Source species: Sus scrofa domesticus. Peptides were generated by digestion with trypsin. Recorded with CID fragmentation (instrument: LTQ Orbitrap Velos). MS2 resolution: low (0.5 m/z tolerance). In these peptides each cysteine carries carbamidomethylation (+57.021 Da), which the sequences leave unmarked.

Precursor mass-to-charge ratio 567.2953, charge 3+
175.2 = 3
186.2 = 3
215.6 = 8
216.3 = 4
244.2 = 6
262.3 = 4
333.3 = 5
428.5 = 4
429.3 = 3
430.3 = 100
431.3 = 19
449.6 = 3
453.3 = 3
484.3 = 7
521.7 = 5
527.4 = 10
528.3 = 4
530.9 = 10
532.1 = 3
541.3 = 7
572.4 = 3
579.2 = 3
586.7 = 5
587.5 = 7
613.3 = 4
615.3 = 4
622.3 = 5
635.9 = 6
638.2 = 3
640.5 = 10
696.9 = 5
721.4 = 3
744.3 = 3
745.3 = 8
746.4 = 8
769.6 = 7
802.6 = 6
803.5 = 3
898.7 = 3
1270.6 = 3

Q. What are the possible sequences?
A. GKELVLEEGWEPASR [99%]

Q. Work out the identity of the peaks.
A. y(1) 175.2; y(2) 262.3; y(3) 333.3; y(4) 430.3; y(7) 802.6; y(9)²⁺ 530.9; y(10)²⁺ 587.5; b(2) 186.2; b(4) 428.5; b(5) 527.4; b(6) 640.5; b(7) 769.6; b(8) 898.7; b(11)²⁺ 635.9; y(2)-H2O 244.2; y(5)-H2O 541.3; y(4) 13C 431.3; b(5) 13C 528.3; y(7) 13C 803.5

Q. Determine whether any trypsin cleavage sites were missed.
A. 1, namely after K2.

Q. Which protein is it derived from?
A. Schlafen like 1 (A0A4X1W6J4), residues 128 to 142 (not unique: other genes encoding it, 9).